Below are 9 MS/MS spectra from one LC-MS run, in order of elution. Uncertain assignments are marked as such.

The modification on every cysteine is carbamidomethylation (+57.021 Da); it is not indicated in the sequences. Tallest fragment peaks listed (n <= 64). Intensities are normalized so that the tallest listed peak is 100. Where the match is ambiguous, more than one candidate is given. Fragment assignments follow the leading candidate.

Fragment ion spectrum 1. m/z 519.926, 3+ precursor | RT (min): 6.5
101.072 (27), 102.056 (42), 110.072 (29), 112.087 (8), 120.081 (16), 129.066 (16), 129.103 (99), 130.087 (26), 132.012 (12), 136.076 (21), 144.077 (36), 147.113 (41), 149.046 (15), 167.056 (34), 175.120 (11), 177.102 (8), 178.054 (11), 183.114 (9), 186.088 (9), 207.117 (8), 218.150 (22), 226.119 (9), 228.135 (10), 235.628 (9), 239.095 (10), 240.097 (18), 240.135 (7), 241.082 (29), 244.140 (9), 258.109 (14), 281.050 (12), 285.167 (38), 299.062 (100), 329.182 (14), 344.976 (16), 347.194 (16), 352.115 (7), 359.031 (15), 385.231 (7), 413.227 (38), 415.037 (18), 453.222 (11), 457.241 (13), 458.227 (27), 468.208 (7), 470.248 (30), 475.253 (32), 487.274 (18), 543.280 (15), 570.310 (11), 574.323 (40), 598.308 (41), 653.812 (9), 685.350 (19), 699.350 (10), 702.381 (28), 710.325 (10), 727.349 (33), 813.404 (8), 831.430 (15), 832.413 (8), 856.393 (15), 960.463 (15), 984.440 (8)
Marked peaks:
101.072 immonium Q
102.056 immonium E
112.087 immonium R-NH3
129.103 y1-H2O
130.087 y1-NH3
147.113 y1
186.088 internal-QG
207.117 b3 2+
218.150 y2
228.135 internal-QV
235.628 b4 2+
240.097 internal-QE-H2O
258.109 internal-QE
285.167 b2
329.182 y3-H2O
347.194 y3
385.231 a3
413.227 b3
453.222 b4-NH3
457.241 y4-H2O
458.227 y4-NH3
470.248 b4
475.253 y4
570.310 a5
574.323 y5
598.308 b5
685.350 y6-NH3
702.381 y6
710.325 b6-NH3
727.349 b6
831.430 y7
856.393 b7
960.463 y8
Top candidate: RQQGQEEQVQEAK (confident)
Calculated mass: 1556.7543 Da | Neutral mass: 1556.756 Da

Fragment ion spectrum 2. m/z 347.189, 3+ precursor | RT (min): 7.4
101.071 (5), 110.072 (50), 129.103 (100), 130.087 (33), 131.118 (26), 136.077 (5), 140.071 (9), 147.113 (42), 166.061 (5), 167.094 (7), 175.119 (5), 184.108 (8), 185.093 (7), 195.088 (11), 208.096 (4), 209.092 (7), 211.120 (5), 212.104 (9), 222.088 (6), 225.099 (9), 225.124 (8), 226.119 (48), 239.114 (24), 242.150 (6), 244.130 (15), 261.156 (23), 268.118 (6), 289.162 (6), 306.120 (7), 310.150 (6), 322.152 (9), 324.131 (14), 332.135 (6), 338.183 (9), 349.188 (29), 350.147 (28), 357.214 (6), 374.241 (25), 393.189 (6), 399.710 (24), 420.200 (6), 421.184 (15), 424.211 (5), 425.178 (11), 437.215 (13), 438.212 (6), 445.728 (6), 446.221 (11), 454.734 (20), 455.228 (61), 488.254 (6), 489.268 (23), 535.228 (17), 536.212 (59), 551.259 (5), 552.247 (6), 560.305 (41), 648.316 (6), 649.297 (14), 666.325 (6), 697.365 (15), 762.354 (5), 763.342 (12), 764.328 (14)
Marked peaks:
101.071 immonium Q
110.072 immonium H
129.103 y1-H2O
130.087 y1-NH3
147.113 y1
211.120 internal-TH-CO
225.124 b2-NH3
239.114 internal-TH
242.150 b2
244.130 y2-NH3
261.156 y2
310.150 internal-THA
324.131 internal-HAD
349.188 y6 2+
357.214 y3-NH3
374.241 y3
399.710 y7 2+
425.178 internal-THAD
437.215 internal-HADL
438.212 internal-QTHA
454.734 y8-H2O 2+
455.228 y8-NH3 2+
489.268 y4
560.305 y5
648.316 b6-H2O
649.297 b6-NH3
666.325 b6
697.365 y6
Top candidate: LQTHADLNK (confident)
Calculated mass: 1038.5458 Da | Neutral mass: 1038.545 Da

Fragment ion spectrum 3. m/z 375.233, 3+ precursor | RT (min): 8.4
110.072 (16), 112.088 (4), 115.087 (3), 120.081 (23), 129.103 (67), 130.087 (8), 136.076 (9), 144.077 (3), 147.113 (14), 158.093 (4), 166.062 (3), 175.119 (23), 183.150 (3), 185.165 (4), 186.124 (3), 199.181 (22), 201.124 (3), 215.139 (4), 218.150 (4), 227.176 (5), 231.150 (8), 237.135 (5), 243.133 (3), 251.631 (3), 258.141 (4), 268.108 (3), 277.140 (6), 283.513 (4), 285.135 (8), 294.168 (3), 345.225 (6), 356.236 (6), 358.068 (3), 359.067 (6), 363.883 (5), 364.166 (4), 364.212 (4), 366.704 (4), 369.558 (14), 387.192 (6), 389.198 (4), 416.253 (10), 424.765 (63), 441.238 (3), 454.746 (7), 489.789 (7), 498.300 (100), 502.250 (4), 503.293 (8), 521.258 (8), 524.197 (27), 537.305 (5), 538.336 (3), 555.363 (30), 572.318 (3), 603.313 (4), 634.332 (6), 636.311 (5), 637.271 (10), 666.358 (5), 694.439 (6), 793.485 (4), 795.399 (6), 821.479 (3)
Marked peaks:
110.072 immonium H
112.088 immonium R-NH3
120.081 immonium F
158.093 y1-NH3
175.119 y1
283.513 y7 3+
285.135 internal-FH
294.168 internal-HR
345.225 y3
356.236 y6 2+
369.558 parent-NH3 3+
416.253 y7-NH3 2+
424.765 y7 2+
441.238 internal-FHR
489.789 y8-NH3 2+
498.300 y8 2+
538.336 y5-NH3
555.363 y5
694.439 y6-NH3
Top candidate: KFHRPIGLR (confident)
Calculated mass: 1122.6774 Da | Neutral mass: 1122.677 Da

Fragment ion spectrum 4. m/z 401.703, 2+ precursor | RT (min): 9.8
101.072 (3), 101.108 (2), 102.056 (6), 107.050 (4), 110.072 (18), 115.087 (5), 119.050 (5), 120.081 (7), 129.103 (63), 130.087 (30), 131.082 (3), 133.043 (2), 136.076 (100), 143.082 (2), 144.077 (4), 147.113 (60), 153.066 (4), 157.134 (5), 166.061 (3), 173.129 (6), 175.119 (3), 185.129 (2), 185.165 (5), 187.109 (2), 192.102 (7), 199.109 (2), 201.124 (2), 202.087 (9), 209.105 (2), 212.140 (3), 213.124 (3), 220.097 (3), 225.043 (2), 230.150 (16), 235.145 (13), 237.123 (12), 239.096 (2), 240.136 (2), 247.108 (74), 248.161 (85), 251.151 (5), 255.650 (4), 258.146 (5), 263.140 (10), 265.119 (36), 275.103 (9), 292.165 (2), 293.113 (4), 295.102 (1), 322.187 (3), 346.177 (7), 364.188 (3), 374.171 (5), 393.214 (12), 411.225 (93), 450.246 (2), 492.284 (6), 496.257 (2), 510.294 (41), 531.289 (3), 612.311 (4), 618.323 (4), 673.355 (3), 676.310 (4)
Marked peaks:
101.108 a1
102.056 immonium E
129.103 y1-H2O
130.087 y1-NH3
147.113 y1
201.124 y2-NH3
230.150 a2
240.136 b2-H2O
258.146 b2
Top candidate: KEPDDAK (tentative)
Neutral mass: 801.391 Da

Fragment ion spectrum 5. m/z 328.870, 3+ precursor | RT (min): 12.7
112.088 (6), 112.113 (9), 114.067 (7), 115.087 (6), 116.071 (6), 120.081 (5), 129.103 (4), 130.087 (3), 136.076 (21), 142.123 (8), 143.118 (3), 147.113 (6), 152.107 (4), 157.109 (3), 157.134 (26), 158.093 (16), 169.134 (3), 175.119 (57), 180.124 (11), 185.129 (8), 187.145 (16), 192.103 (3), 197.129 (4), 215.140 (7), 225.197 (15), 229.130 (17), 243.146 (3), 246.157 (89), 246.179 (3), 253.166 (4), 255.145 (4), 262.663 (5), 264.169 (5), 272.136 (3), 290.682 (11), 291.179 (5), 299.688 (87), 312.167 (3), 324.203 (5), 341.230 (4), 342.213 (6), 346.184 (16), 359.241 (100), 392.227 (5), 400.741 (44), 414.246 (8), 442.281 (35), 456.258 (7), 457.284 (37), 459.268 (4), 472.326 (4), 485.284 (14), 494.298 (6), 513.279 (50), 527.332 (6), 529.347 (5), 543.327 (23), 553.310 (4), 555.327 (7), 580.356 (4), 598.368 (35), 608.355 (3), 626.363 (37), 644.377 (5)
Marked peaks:
112.088 immonium R-NH3
157.109 y1-H2O
157.134 a2
158.093 y1-NH3
175.119 y1
180.124 y3 2+
185.129 b2
229.130 y2-NH3
246.157 y2
272.136 internal-RD
324.203 b3-NH3
341.230 b3
342.213 y3-NH3
359.241 y3
392.227 y7-NH3 2+
400.741 y7 2+
456.258 b4
457.284 y8 2+
472.326 y4
485.284 a5
513.279 b5
529.347 y5
598.368 a6
608.355 b6-H2O
626.363 b6
644.377 y6
Top candidate: AIRDGLLAR (confident)
Calculated mass: 983.5876 Da | Neutral mass: 983.588 Da

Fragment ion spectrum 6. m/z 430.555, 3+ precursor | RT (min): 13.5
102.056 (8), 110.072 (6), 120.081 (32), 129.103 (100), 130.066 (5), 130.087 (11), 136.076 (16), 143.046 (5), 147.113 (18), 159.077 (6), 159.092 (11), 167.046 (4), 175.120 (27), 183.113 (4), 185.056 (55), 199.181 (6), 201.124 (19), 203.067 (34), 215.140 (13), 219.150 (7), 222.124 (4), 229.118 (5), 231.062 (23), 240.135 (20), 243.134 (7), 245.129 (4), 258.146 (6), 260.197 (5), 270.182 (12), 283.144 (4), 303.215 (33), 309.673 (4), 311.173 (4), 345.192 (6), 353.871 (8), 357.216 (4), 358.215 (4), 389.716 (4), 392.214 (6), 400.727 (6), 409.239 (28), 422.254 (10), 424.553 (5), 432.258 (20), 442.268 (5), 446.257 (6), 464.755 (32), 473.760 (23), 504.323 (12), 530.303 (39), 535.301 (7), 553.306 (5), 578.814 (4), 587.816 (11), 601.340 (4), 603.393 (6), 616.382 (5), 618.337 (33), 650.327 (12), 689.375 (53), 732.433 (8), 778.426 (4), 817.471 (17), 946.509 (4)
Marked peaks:
102.056 immonium E
159.092 immonium W
175.120 y1
201.124 internal-DL-CO
203.067 a2
215.140 internal-LE-CO
229.118 internal-DL
231.062 b2
240.135 internal-EK-H2O
243.134 internal-LE
258.146 internal-EK
303.215 y2
309.673 y4 2+
345.192 y5 2+
353.871 y8 3+
392.214 y9 3+
400.727 y6-NH3 2+
409.239 y6 2+
424.553 parent-H2O 3+
432.258 y3
442.268 internal-LEKA
464.755 y7-H2O 2+
473.760 y7 2+
530.303 y8 2+
578.814 y9-H2O 2+
587.816 y9 2+
618.337 y4
689.375 y5
817.471 y6
946.509 y7
Top candidate: DDLEKAWEKR (confident)
Calculated mass: 1288.6412 Da | Neutral mass: 1288.643 Da

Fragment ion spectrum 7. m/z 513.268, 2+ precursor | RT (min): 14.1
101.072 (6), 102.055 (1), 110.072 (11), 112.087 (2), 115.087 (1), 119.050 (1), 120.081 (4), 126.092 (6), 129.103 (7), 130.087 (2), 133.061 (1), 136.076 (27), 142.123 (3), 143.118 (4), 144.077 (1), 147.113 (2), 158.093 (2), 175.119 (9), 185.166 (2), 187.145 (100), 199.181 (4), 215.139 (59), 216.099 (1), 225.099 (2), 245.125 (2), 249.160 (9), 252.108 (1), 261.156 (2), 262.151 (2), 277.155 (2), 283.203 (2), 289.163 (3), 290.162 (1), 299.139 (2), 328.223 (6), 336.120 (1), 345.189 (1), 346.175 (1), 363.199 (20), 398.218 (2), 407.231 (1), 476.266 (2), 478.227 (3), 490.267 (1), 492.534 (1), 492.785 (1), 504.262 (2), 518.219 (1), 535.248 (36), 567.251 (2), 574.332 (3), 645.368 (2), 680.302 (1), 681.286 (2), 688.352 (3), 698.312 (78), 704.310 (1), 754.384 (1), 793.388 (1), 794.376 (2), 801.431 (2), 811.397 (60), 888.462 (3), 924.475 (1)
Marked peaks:
112.087 immonium R-NH3
136.076 immonium Y
158.093 y1-NH3
175.119 y1
187.145 a2
215.139 b2
245.125 y2-NH3
249.160 internal-IY-CO
262.151 y2
277.155 internal-IY
504.262 parent-H2O 2+
793.388 y7-H2O
794.376 y7-NH3
811.397 y7
924.475 y8
Top candidate: TIYTIDGSR (doubtful); else TIYITDGSR (doubtful)
Two adjacent residues could be the other way round.
Neutral mass: 1024.521 Da

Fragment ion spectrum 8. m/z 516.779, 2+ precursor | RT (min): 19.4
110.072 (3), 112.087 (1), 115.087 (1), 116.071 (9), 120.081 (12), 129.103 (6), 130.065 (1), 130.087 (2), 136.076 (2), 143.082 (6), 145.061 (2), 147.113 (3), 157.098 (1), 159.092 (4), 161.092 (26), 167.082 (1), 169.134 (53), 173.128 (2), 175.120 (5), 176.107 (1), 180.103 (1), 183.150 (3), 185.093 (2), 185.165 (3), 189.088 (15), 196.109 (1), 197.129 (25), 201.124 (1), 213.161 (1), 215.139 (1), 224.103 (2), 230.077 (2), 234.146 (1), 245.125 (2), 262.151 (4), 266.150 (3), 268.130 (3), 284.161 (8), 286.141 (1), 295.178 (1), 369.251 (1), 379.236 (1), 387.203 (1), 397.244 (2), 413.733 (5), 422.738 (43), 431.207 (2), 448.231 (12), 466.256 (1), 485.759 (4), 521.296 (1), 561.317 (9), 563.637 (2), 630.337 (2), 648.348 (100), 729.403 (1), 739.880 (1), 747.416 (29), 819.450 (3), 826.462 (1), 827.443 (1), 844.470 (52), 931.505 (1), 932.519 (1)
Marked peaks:
112.087 immonium R-NH3
157.098 internal-SP-CO
159.092 immonium W
161.092 a2
167.082 internal-SP-H2O
169.134 internal-PV-CO
173.128 internal-SL-CO
175.120 y1
185.093 internal-SP
189.088 b2
197.129 internal-PV
201.124 internal-SL
245.125 y2-NH3
262.151 y2
266.150 internal-SPV-H2O
268.130 b3-H2O
284.161 internal-SPV
286.141 b3
387.203 internal-SLW
397.244 internal-PVSL
413.733 y7-H2O 2+
422.738 y7 2+
431.207 y3-NH3
448.231 y3
466.256 y8 2+
561.317 y4
630.337 y5-H2O
648.348 y5
729.403 y6-H2O
747.416 y6
826.462 y7-H2O
827.443 y7-NH3
844.470 y7
931.505 y8
Top candidate: TSPVSLWSR (confident)
Calculated mass: 1031.5400 Da | Neutral mass: 1031.543 Da

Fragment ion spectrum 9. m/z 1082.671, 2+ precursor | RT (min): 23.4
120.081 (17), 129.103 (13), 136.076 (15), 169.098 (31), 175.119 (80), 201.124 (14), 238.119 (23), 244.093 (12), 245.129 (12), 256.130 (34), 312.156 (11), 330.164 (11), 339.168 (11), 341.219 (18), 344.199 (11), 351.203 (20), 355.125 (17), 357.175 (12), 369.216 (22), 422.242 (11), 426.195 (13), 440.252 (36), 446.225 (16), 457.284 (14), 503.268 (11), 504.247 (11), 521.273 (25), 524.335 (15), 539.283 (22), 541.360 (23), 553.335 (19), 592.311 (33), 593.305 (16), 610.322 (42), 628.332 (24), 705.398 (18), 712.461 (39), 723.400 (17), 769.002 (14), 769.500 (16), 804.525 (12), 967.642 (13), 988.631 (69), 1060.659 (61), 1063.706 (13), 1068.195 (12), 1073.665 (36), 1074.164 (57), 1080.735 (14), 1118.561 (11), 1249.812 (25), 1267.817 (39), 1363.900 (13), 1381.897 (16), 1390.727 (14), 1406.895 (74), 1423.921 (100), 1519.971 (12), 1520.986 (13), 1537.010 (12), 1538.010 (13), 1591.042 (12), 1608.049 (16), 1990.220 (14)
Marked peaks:
120.081 immonium F
169.098 internal-PA
175.119 y1
201.124 internal-SL
238.119 internal-PAS-H2O
245.129 internal-PF
256.130 internal-PAS
339.168 b4-H2O
344.199 internal-PFV
357.175 b4
369.216 internal-PASL
426.195 b5-H2O
440.252 internal-PASLA
457.284 internal-LPFV
524.335 y4-NH3
539.283 b6-H2O
541.360 y4
553.335 internal-PASLAL
610.322 b7-H2O
628.332 b7
712.461 y12 2+
723.400 b8-H2O
769.002 y13 2+
769.500 y13 2+ 13C
804.525 y14 2+
967.642 y8
988.631 y18 2+
1063.706 y9-NH3
1073.665 parent-H2O 2+
1074.164 parent-NH3 2+
1080.735 y9
1406.895 y12-NH3
1423.921 y12
1519.971 y13-NH3
1520.986 y13-NH3 13C
1537.010 y13
1538.010 y13 13C
1608.049 y14
1990.220 b19
Top candidate: STPASLALPFVLILTVPLRR (fairly confident)
Calculated mass: 2163.3143 Da | Neutral mass: 2163.327 Da

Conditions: Enzyme used for proteolysis: trypsin. Data were collected on Q Exactive Plus.